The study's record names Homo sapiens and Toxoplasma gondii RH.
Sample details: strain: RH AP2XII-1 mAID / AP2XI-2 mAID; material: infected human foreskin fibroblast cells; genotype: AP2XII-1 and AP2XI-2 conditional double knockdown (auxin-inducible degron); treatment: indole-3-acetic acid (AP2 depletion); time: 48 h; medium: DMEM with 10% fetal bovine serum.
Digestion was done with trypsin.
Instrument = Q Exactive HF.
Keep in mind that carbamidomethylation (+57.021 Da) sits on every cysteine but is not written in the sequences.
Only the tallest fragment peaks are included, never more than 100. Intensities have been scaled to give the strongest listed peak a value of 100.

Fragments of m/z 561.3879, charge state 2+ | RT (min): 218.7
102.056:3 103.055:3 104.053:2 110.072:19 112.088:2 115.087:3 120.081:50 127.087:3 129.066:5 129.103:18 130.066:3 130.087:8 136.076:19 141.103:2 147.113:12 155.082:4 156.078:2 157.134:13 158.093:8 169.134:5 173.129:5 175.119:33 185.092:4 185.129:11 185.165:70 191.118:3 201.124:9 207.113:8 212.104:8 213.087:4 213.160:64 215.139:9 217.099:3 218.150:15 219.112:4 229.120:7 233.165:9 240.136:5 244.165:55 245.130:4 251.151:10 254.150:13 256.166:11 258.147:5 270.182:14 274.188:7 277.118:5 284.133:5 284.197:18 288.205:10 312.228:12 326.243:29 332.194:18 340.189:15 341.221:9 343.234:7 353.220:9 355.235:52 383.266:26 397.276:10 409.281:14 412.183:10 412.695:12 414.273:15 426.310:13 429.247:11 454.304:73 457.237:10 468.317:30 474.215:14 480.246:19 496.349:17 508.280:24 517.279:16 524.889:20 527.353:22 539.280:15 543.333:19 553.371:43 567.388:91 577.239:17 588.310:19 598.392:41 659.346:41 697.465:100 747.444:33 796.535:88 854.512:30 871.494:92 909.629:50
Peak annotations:
* 129.10 = y1-H2O
* 130.09 = y1-NH3
* 147.11 = y1
* 185.17 = a2
* 213.16 = b2
* 244.17 = y2
* 256.17 = int ALA
* 270.18 = int VVA
* 284.20 = int VAL
* 312.23 = int VLV
* 326.24 = b3
* 343.23 = y3
* 355.24 = int VALA
* 383.27 = int LVVA
* 414.27 = y4
* 527.35 = y5
* 598.39 = y6
* 697.47 = y7
* 796.54 = y8
* 909.63 = y9
Best hit: LVLVVALAVPK, confident
Chemical formula: C55H100N12O12 | Calculated monoisotopic mass: 1120.7584 Da | Backbone bonds with an ion: 9 of 10 | Protein match: Putative transmembrane protein (BN1205_038120, B9Q0J5) | Taxon: Toxoplasma gondii | Precursor neutral mass: 1120.761 Da | Order not fixed by the main ion series: L1-V2